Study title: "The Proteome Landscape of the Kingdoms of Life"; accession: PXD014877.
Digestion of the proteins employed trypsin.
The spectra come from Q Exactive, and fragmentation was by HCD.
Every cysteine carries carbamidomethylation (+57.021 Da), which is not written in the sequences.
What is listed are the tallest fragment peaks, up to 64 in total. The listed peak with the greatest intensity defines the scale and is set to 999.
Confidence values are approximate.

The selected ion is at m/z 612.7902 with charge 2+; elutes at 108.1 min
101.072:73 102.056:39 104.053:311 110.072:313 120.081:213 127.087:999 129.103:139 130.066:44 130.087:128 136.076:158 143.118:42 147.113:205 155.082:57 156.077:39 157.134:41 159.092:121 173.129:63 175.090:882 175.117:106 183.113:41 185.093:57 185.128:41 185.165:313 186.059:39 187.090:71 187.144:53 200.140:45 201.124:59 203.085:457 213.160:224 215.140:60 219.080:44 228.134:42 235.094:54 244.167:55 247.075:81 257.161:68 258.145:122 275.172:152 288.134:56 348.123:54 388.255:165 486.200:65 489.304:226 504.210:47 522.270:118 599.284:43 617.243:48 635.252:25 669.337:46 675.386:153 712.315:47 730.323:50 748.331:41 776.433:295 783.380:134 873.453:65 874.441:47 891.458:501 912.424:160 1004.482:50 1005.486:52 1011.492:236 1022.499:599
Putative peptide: AMMDTWTLQK
Confidence: 99%
Chemical formula: C53H85N13O16S2; Share of listed intensity explained: 55%; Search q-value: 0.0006; Neutral mass: 1223.566 Da; Stretches of unproven order: A1-M2
What each peak is: a2 (175.09), y8 (1022.50), y7 (891.46), b2 (203.09), Imm-M (104.05), y6 (776.43), y4 (489.30), y1 (147.11), y3 (388.26), y5 (675.39), y2 (275.17), y1-18 (129.10), y1-17 (130.09), y2-17 (258.15), Imm-W (159.09), internal MD (247.08), Imm-Q (101.07), y2-18 (257.16), y7-18 (873.45), internal TL (215.14), internal TW (288.13), internal MDT (348.12), internal TL-28 (187.14), y8-18 M+1 (1005.49), y8-18 (1004.48), internal DTWT (504.21), internal MD-28 (219.08)
Likely interfering peptide: LVVENFPSYR, 2+, precursor 612.32. Ions: b2 (213.16), y4 (522.27), y5 (669.34), y6 (783.38), y7 (912.42), y8 (1011.49)